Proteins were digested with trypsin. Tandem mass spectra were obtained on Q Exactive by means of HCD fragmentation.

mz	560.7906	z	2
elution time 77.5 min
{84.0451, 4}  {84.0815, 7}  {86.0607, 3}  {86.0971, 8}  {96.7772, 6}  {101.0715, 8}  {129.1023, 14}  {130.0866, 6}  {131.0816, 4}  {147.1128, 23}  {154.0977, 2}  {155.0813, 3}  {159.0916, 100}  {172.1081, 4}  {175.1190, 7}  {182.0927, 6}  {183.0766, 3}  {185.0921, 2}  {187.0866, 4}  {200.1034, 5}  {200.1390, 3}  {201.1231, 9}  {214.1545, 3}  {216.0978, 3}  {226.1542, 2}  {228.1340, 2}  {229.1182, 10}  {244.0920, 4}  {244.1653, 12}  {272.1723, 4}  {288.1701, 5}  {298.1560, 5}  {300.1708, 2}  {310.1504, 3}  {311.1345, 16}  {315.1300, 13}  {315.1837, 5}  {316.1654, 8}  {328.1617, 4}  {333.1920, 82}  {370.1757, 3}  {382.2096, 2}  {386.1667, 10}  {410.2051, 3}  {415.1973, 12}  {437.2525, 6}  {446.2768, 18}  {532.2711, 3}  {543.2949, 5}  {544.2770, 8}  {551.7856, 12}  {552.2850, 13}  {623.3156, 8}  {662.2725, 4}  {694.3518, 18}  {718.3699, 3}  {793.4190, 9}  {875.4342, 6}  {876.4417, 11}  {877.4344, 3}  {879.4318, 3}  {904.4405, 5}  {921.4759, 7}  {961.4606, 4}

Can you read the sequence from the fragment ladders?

The precursor ion (m/z 560.7906, charge 2+) has a neutral mass of 1119.567 Da.

y series, read from the C-terminus, beginning at water plus a proton (19.018):
y1 175.1190: +156.1012 = R
y3 437.2525: +262.1335 = a gap, perhaps V + Y
y4 552.2850: +115.0325 = D
y5 623.3156: +71.0306 = A
y6 694.3518: +71.0362 = A
y7 793.4190: +99.0672 = V
y8 921.4759: +128.0569 = Q
Delta mass, final y ion to intact peptide (MH+): 199.10 = a gap, perhaps A + Q

b ladder (N-terminus first), start = proton (1.007):
b2 200.1034: +199.0961 = a gap, perhaps A + Q
b3 328.1617: +128.0583 = Q

Combined: <199.0961>QVAAD<262.1335>R. These steps give only the mass of each gap.

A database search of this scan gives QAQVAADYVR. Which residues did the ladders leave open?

199.0961 Da is QA, whose residues add up to 199.096.
262.1335 Da is YV, whose residues add up to 262.132.
The whole peptide comes to 1119.567 Da, against 1119.567 measured.

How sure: firm
Peak identities: {"Imm-Q-NH3": 84.0451, "a1": 101.0715, "a2": 172.1081, "y1": 175.1190, "b2-H2O": 182.0927, "b2-NH3": 183.0766, "b2": 200.1034, "a3": 300.1708, "b3-H2O": 310.1504, "b3-NH3": 311.1345, "b3": 328.1617, "b4-NH3": 410.2051, "y3": 437.2525, "parent-H2O++": 551.7856, "y4": 552.2850, "y5": 623.3156, "y6": 694.3518, "y7": 793.4190, "y8": 921.4759}